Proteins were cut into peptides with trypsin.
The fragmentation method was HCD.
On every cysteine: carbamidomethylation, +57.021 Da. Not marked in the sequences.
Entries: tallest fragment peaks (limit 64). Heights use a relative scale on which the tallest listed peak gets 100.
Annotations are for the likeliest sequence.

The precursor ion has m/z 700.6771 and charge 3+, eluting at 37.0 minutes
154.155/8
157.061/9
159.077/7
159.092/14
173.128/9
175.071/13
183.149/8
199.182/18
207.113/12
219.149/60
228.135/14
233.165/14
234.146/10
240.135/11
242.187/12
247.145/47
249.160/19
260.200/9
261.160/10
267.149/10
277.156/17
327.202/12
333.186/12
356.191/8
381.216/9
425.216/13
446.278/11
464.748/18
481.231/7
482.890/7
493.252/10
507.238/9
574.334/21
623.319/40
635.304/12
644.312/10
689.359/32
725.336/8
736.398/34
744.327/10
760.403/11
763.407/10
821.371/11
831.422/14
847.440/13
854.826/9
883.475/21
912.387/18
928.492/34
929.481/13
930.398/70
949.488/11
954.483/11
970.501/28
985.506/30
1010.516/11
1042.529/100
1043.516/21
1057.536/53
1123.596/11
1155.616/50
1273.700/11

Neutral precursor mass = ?
The m/z less the proton mass (1.00728), all multiplied by 3, is 2099.009 Da.

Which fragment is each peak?
y_2 (234.15), y_3 (381.22), b_4 (425.22), y_5 (623.32), y_6 (736.40), b_7 (744.33), y_7 (883.48), b_9-18 (912.39), b_9 (930.40), y_8 (970.50), y_9 (1057.54)

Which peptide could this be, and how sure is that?
VSHTSTMEGISSFINQFSK
Confidence: 99%
Probable co-eluting peptide: FVLGGPAADAGLTGR, charge 2, m/z 701.38; its peaks: b_2 (247.15), y_6 (574.33), y_7 (689.36), y_8 (760.40), y_10 (928.49), y_11 (985.51), y_12 (1042.53), y_13 (1155.62)